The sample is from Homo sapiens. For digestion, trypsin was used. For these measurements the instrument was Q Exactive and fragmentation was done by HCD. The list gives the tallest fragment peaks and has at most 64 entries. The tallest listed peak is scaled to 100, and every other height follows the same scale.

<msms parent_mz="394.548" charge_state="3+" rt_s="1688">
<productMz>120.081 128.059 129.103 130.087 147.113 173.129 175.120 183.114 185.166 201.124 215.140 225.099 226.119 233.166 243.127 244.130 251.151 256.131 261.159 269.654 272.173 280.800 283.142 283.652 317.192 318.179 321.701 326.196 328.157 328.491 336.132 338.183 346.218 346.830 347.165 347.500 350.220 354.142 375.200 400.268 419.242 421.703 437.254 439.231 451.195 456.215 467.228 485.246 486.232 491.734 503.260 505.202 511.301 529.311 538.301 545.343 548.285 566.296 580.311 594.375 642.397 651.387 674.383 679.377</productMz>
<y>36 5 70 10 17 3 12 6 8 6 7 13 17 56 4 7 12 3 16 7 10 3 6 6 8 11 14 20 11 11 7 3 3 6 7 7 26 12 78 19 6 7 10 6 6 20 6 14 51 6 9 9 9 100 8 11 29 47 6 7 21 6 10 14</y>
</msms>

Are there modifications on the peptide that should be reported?
No, there is none to report.

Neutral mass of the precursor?
1180.622 Da, found by subtracting 1.00728 from the m/z and multiplying the difference by 3.

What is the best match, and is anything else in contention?
VIHSELQGGNK - 99%

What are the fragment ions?
y1	147.113
y2	261.159
y3	318.179
y4	375.200
y5	503.260
y9^2+	485.246
b3	350.220
b4	437.254
b5	566.296
b5^2+	283.652
b6	679.377
y1-H2O	129.103
y1-NH3	130.087
y2-NH3	244.130
y5-NH3	486.232
b4-H2O	419.242
b5-H2O	548.285
a2	185.166
a5	538.301
a6	651.387
internal-HSE-H2O	336.132
internal-IHS	338.183
internal-HSE	354.142
internal-IHSE	467.228